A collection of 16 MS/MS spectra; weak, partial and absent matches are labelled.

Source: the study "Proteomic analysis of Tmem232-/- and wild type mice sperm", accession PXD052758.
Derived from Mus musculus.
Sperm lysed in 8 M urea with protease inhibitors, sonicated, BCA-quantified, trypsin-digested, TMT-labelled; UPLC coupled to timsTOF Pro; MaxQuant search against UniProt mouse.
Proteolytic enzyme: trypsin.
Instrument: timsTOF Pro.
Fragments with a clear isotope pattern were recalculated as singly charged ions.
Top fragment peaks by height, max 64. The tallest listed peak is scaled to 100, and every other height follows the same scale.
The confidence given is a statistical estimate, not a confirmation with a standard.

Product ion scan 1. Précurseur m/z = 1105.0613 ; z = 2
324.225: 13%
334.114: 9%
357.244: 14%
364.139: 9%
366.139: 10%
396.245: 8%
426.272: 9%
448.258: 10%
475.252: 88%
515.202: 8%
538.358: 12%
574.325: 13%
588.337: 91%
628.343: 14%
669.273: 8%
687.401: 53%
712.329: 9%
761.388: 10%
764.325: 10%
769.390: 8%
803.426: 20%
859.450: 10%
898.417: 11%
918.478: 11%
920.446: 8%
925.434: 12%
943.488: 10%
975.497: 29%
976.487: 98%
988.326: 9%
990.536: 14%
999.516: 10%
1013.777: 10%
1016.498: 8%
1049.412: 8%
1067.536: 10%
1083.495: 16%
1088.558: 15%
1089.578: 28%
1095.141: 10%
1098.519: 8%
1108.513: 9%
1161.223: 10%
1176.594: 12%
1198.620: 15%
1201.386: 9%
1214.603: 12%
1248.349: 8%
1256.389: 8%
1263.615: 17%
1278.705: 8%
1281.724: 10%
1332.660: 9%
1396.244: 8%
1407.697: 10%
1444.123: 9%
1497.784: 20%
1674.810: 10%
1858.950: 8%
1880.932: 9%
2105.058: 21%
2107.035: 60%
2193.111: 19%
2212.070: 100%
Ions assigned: {"y9": 976.487, "y10": 1089.578, "y11": 1176.594, "y12": 1263.615, "y14": 1407.697, "b4": 475.252, "b5": 588.337, "b6": 687.401, "b8": 859.450, "y13-H2O": 1332.660}
Best match: DIVFLVDGSSSLGPSNFN(deam)AIR (confidence 40%) / DIVFLVDGSSSLGPSN(deam)FNAIR (confidence 30%)

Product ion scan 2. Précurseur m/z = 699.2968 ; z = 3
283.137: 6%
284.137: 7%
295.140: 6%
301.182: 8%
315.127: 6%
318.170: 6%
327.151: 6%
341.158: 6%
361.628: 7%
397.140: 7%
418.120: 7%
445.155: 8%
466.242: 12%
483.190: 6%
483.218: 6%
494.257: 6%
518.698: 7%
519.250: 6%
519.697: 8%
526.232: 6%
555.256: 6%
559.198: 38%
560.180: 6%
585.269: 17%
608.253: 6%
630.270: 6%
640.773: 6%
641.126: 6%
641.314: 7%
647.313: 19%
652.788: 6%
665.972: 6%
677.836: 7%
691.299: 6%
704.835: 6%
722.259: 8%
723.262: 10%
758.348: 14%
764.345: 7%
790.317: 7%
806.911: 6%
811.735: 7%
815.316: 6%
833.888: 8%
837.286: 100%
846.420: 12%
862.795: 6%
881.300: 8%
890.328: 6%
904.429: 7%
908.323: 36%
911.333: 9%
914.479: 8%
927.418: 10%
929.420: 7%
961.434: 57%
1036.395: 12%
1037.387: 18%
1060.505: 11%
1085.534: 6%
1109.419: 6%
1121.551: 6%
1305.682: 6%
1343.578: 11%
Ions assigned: {"y4": 519.250, "y5": 647.313, "y7": 846.420, "y6-NH3": 758.348, "b3-H2O": 445.155, "b4-H2O": 559.198, "b4-NH3": 560.180, "b5-H2O": 722.259, "b6-H2O": 837.286, "b7-H2O": 908.323, "b8-H2O": 1036.395, "b8-NH3": 1037.387, "int DAQ": 315.127}
Best match: M(ox)EWNYDAQVN(-nh3)AQQWADK (confidence 30%) / M(ox)EWNYDAQ(-nh3)VNAQQWADK (confidence 5%)

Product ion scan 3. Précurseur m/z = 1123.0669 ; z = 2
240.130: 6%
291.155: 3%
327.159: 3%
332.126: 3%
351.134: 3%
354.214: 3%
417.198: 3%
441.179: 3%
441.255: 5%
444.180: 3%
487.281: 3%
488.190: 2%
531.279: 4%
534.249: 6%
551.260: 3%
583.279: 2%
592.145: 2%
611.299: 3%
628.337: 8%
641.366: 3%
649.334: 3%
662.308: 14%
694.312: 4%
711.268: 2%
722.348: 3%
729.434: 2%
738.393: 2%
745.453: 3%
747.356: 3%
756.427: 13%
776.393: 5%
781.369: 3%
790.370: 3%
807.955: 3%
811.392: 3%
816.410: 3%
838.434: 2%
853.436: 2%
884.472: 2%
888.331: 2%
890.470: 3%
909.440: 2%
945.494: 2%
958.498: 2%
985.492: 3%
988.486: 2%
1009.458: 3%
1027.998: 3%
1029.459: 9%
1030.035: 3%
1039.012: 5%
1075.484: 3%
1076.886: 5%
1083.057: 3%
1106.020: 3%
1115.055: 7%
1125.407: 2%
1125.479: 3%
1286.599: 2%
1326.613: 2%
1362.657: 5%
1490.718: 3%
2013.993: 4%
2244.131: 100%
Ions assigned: {"y4": 534.249, "y5": 662.308, "y15 2+": 909.440, "b8": 756.427, "b9": 884.472, "y17-H2O 2+": 985.492, "b3-H2O": 240.130}
Best match: VASLGSQLQDTQELLQEETR (confidence 65%)

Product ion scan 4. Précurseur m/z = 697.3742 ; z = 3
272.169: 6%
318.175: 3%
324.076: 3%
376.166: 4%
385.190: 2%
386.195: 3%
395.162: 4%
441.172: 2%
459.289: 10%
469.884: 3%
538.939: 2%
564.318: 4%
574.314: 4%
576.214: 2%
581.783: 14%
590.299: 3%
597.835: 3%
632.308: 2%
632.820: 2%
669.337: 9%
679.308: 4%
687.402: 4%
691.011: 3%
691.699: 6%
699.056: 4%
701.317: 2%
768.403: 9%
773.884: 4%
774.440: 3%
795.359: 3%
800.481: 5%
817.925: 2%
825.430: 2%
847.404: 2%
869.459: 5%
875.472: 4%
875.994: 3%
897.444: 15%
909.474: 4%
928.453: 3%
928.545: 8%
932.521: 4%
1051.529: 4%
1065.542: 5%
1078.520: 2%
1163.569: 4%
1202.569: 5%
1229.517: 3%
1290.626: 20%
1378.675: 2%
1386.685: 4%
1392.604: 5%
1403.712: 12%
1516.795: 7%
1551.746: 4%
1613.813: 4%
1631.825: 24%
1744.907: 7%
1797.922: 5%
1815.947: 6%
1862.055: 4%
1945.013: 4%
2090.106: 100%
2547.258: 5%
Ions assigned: {"y4": 459.289, "y5": 574.314, "y6": 687.402, "y7": 800.481, "y8": 928.545, "b10": 897.444, "b12 2+": 581.783, "b13": 1290.626, "b14": 1403.712, "b15": 1516.795, "b16": 1631.825, "b17": 1744.907, "b18": 1815.947, "b8-H2O": 669.337, "b9-H2O": 768.403, "b14-NH3": 1386.685, "b16-H2O": 1613.813, "b18-H2O": 1797.922, "a10": 869.459, "precursor-NH3 3+": 691.699, "precursor": 2090.106}
Best match: M(ox)VLAAAGGVE(-h2o)HQQLLDLAQK (confidence 25%)

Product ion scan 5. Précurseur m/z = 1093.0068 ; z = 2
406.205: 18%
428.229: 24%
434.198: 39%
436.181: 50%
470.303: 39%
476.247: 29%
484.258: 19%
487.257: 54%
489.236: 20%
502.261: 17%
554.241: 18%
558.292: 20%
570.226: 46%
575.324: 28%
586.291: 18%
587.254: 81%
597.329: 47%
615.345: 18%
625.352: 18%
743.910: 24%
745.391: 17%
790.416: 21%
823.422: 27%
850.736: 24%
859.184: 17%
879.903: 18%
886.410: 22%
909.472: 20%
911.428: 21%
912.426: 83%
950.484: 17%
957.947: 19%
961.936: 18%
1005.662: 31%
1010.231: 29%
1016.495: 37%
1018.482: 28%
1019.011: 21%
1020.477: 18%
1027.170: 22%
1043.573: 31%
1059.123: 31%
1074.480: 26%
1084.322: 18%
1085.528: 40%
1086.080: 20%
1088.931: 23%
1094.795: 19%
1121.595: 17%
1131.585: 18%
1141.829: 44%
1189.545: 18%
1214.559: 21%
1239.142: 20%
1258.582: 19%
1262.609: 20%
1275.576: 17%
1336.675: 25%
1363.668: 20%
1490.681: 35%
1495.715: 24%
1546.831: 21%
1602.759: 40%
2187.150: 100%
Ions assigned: {"y4": 436.181, "y8": 911.428, "b6": 587.254, "b10": 1074.480, "b15": 1602.759, "b6-NH3": 570.226}
Best match: AC(cam)GANLPENFSISQIFSQAM (confidence 75%)

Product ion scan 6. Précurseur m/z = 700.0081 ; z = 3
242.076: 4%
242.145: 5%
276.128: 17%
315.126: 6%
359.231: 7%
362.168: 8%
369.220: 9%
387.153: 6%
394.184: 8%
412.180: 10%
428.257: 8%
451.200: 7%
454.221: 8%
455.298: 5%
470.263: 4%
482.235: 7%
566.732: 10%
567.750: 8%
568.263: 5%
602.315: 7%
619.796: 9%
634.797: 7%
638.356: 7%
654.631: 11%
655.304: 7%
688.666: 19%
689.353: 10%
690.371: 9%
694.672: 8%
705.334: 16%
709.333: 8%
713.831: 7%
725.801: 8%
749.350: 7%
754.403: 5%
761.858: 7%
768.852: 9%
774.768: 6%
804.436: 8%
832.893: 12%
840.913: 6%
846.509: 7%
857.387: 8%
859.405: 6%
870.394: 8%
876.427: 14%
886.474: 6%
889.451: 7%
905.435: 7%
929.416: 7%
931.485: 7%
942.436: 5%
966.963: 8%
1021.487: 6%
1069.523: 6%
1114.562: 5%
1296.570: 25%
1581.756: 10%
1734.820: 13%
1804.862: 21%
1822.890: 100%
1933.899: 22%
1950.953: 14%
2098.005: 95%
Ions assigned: {"y5": 602.315, "y6": 689.353, "y8": 931.485, "y13": 1581.756, "y14 2+": 840.913, "y15 2+": 876.427, "y16": 1822.890, "y17": 1950.953, "b11": 1296.570, "y4-H2O": 470.263, "y15-NH3": 1734.820, "y16-H2O": 1804.862, "y17-NH3": 1933.899, "y17-H2O 2+": 966.963, "b9-H2O": 1021.487, "precursor": 2098.005}
Best match: FQAAVIEELQELSNEALR, carrying a calcium ion in place of two protons (+37.947 Da) at an undetermined site (confidence 90%)
Source protein: F-actin-capping protein subunit alpha-3 (Capza3, P70190)
Position in protein: 236-253
Organism: Mus musculus

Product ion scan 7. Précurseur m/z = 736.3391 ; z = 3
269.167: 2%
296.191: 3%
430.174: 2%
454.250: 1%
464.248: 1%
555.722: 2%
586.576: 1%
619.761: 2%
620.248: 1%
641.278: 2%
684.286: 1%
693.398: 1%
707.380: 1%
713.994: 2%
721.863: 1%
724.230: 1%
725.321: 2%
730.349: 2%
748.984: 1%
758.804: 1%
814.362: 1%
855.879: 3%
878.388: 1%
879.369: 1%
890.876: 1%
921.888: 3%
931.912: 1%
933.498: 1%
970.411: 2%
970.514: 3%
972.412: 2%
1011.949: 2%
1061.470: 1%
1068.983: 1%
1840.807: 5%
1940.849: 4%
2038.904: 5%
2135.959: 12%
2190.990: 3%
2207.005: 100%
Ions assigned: {"y5": 693.398, "y15": 1840.807, "y16 2+": 970.411, "y17": 2038.904, "y18": 2135.959, "precursor-H2O 3+": 730.349, "precursor": 2207.005}
Best match: APVVMGSSEDVQEFLEIYR plus a calcium ion in place of two protons (+37.947 Da), site not determined (confidence 40%)

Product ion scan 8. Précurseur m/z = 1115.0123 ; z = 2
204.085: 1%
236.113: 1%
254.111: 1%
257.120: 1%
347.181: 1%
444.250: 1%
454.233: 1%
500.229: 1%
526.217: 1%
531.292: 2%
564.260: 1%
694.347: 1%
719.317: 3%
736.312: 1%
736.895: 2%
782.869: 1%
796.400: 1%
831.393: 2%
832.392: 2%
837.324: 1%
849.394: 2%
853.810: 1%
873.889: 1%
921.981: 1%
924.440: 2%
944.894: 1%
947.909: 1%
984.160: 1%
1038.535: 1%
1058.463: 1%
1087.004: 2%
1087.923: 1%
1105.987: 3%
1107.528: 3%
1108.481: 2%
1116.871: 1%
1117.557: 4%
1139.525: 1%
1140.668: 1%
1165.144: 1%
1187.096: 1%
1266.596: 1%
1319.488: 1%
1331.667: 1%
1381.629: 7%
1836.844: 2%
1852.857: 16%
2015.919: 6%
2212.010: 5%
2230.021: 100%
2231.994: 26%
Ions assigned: {"y4": 531.292, "y5": 694.347, "y7": 924.440, "y11": 1266.596, "b7": 736.312, "b8": 849.394, "b8-H2O": 831.393}
Best match: VDYPSSSINGGDIETYENIR (confidence 90%)
PTMs: none
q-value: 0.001
Source protein: Mucin-2 (Muc5b, E9Q5I3)
Organism: Mus musculus

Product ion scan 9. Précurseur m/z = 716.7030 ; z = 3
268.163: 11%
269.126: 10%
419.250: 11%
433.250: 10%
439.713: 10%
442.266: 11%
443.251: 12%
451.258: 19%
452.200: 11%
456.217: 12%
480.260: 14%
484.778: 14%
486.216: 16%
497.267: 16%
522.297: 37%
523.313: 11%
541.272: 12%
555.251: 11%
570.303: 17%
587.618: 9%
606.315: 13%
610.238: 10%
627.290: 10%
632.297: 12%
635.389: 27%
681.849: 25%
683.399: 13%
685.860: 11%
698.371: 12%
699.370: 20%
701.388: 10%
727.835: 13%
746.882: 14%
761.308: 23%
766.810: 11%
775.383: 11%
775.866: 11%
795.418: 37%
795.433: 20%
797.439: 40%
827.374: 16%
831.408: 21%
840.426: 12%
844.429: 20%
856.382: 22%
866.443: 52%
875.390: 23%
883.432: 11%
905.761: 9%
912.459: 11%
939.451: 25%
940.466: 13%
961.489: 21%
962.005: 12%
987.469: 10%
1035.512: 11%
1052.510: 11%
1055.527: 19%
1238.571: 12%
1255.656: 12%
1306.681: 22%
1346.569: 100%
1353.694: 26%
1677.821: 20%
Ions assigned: {"y3": 451.258, "y4": 522.297, "y5": 635.389, "y6": 795.418, "y7": 866.443, "y9": 1052.510, "y11": 1238.571, "y16 2+": 912.459, "b6": 698.371, "b7": 797.439, "b11 2+": 606.315, "b13": 1353.694, "y9-NH3": 1035.512, "b16-H2O 2+": 840.426, "int PHVHVI": 683.399}
Best match: LNPHVHVIGEDAAC(cam)IAYIR (confidence 99%)
PTMs: carbamidomethylation on C14
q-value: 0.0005

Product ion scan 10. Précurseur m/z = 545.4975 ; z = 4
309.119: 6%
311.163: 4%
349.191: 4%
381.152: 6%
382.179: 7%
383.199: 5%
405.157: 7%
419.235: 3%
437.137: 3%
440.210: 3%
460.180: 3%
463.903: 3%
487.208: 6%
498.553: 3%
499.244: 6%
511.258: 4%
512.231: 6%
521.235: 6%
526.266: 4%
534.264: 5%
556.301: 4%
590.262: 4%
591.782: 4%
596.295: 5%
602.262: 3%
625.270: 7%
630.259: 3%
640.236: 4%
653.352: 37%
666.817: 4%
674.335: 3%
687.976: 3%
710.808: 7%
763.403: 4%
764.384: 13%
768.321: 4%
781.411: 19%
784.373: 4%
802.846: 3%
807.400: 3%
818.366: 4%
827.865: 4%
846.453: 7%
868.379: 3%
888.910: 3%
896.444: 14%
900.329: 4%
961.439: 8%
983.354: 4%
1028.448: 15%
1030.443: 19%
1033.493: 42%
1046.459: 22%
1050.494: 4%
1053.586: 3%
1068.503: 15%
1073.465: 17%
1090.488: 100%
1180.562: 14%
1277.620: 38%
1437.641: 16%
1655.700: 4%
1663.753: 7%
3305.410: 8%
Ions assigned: {"y3": 419.235, "y4": 556.301, "y5": 653.352, "y6": 781.411, "y7": 896.444, "y8": 1033.493, "y9": 1180.562, "y10": 1277.620, "y11": 1437.641, "y13 2+": 818.366, "y17 2+": 1046.459, "b16 3+": 625.270, "y6-NH3": 764.384, "y7-NH3 2+": 440.210, "y11-NH3 2+": 710.808, "y12-NH3 2+": 768.321, "b5-H2O": 526.266, "int HDQ": 381.152, "int C(cam)PF": 405.157}
Best match: SQTNLT(-h2o)DC(cam)PFHDQPHLMR (confidence 45%) / SQTNLTD(-h2o)C(cam)PFHDQPHLMR (confidence 30%) / SQT(-h2o)NLTDC(cam)PFHDQPHLMR (confidence 5%)
Source protein: Cystatin-C (Cst3, P21460)
Position in protein: 96-113
Organism: Mus musculus

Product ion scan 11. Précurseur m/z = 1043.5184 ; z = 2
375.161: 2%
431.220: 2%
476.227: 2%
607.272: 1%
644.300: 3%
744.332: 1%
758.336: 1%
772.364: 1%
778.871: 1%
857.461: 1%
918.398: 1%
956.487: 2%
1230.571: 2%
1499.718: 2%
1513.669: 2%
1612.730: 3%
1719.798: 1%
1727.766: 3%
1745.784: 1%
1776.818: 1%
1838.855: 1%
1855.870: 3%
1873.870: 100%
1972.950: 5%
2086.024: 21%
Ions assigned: {"y5": 607.272, "y6": 744.332, "y8": 918.398, "y12": 1230.571, "y15": 1499.718, "y16 2+": 778.871, "y17": 1719.798, "y18": 1776.818, "y19": 1873.870, "y20": 1972.950, "y19-H2O": 1855.870, "precursor": 2086.024}
Best match: IVPGYGPTAGAAISSHMDVDK (confidence 99%)
PTMs: none
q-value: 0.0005
Source protein: Aldehyde dehydrogenase 1A1 (Aldh1a1, P24549)
Position in protein: 221-241
Organism: Mus musculus

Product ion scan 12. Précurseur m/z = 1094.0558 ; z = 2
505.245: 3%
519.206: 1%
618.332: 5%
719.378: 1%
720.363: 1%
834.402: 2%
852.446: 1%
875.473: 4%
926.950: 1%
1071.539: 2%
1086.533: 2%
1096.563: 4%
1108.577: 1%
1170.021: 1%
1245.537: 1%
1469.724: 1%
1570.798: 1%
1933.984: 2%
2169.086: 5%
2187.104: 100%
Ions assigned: {"y8": 852.446, "y18": 1933.984, "b4": 505.245, "b5": 618.332, "b6": 719.378, "b8": 875.473, "b15-NH3 2+": 834.402, "b17-H2O 2+": 926.950, "precursor": 2187.104}
Best match: (+26)-NLHNITGVLMTDSDFVSAVK (confidence 35%)

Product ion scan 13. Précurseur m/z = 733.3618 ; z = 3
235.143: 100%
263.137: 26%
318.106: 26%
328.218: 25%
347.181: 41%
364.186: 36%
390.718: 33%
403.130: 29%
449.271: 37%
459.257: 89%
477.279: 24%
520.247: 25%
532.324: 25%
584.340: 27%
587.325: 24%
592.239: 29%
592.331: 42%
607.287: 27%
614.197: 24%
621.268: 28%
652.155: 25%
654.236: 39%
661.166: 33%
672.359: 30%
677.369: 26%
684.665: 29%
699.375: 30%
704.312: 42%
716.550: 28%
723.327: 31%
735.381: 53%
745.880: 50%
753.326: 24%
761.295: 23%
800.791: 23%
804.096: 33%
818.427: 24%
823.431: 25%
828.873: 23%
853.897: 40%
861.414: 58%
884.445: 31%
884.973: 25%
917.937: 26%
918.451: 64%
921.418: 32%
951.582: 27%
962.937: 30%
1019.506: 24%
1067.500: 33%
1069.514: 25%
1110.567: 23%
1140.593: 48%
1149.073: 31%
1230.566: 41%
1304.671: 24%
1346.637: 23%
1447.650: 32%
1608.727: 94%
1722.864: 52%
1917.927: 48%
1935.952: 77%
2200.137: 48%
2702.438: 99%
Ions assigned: {"y7": 823.431, "y9": 1067.500, "y10": 1230.566, "y12 2+": 723.327, "y13": 1608.727, "y14 2+": 861.414, "y15 2+": 917.937, "y16": 1935.952, "b2": 263.137, "b3": 364.186, "b4": 477.279, "y8-NH3": 921.418, "y16-H2O": 1917.927, "b4-H2O": 459.257, "a2": 235.143}
Best match: YVTLIYTNYEN(deam)GKNDYVK (confidence 85%)
PTMs: deamidation on N11
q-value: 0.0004
Source protein: Glutathione S-transferase P 1 (Gstp1, P19157)
Position in protein: 104-121
Organism: Mus musculus

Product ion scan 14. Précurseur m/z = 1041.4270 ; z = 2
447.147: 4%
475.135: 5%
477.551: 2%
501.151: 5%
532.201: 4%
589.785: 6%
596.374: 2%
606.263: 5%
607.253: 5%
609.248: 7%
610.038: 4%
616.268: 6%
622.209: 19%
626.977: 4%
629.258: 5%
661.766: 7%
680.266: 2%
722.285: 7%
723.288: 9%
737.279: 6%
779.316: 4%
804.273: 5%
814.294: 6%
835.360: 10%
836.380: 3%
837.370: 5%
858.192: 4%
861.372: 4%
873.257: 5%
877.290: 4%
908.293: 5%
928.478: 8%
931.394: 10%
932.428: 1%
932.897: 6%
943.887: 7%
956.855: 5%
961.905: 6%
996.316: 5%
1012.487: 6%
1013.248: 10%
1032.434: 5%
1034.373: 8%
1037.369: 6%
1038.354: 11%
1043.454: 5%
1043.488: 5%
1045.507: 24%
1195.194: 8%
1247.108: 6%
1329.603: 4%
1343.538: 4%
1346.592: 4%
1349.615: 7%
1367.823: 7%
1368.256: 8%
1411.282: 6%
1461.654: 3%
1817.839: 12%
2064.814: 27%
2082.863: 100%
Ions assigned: {"y5": 607.253, "y6": 722.285, "y7": 835.360, "y9": 1045.507, "y12": 1346.592, "y16 2+": 932.897, "b4": 475.135, "b5": 622.209, "b8": 908.293, "b12-NH3": 1343.538, "a4": 447.147, "precursor-H2O 2+": 1032.434}
Best match: C(cam)GPC(cam)FNN(deam)GEPILDGTNC(cam)R (confidence 90%)
PTMs: carbamidomethylation on C1, carbamidomethylation on C4, deamidation on N7 and carbamidomethylation on C17
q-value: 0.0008
Source protein: Complement component C8 alpha chain (C8a, Q8K182)
Position in protein: 499-516
Organism: Mus musculus

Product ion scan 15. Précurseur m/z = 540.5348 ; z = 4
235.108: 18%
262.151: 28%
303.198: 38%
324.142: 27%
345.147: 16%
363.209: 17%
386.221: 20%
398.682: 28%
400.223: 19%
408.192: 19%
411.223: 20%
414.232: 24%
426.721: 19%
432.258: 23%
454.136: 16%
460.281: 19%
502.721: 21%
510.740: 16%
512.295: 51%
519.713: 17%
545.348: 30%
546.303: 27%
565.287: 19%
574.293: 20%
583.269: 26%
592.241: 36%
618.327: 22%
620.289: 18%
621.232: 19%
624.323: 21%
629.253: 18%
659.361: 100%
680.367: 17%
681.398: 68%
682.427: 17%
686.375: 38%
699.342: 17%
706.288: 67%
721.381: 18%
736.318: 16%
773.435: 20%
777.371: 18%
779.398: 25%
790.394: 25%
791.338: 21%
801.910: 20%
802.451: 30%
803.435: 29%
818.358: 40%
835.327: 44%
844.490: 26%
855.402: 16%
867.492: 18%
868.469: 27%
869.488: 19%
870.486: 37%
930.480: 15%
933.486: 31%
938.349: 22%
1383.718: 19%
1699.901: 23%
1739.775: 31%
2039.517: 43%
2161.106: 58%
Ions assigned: {"y3": 303.198, "y6": 681.398, "y7": 867.492, "y13 2+": 801.910, "b6": 686.375, "b7 2+": 400.223, "b8": 870.486, "y4-NH3": 414.232}
Best match: PKPHPELAYC(cam)VWHIQVGK (confidence 75%)

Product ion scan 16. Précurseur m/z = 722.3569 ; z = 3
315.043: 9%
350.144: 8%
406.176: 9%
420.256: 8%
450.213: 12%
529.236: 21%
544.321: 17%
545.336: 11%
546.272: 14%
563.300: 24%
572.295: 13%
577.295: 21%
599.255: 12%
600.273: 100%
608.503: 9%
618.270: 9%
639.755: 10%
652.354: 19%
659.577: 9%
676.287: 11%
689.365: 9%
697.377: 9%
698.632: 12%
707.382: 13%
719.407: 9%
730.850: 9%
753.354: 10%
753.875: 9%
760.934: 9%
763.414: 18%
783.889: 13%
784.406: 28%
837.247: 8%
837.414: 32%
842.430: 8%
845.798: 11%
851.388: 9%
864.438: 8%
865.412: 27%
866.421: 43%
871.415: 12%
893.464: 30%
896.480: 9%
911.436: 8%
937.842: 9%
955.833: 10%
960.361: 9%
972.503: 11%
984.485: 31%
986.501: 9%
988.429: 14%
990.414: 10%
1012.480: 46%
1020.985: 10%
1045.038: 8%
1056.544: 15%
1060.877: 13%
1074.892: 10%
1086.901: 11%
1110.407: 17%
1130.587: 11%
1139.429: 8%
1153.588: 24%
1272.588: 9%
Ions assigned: {"y4": 544.321, "y5": 707.382, "y6": 893.464, "y7": 1056.544, "y8": 1153.588, "y8 2+": 577.295, "b5": 529.236, "b6": 600.273, "b9": 865.412, "b10": 1012.480, "b12": 1272.588, "b11-H2O 2+": 546.272, "a9": 837.414, "a10": 984.485}
Best match: RAN(deam)GEAPPAFPYWYFLHK (confidence 85%)
PTMs: deamidation on N3
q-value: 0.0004